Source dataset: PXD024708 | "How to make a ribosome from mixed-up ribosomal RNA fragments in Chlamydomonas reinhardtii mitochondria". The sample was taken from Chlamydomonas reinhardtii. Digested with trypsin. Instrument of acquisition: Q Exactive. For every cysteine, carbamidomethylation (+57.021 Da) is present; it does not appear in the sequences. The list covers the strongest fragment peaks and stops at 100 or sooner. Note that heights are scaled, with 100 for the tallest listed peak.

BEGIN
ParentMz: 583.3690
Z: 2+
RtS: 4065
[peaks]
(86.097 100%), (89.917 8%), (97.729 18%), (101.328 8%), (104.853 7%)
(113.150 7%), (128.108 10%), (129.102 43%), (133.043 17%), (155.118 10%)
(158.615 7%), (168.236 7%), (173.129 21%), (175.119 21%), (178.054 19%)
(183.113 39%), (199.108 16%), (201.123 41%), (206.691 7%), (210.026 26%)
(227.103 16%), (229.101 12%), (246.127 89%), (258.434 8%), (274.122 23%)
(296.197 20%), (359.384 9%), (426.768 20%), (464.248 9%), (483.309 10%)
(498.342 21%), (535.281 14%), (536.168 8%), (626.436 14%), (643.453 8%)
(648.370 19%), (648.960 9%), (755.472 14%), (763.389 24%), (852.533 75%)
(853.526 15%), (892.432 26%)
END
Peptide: VTLPEKPLIR, 99%
Calculated mass: 1164.7230 Da
Explained intensity: 48%
From protein: Small ribosomal subunit protein mS23 (CHLRE_12g530500v5, A8IW03)
Location: 56-65
Order taken from the database: V1-T2, P7-I9
Fragment assignments: {"imm(L/I)": 86.097, "a2": 173.129, "y1": 175.119, "b2-H2O": 183.113, "int(PE-CO)": 199.108, "b2": 201.123, "int(PE)": 227.103, "b3-H2O": 296.197, "y7++": 426.768, "y8++": 483.309, "y4": 498.342, "y5": 626.436, "y6": 755.472, "y7": 852.533}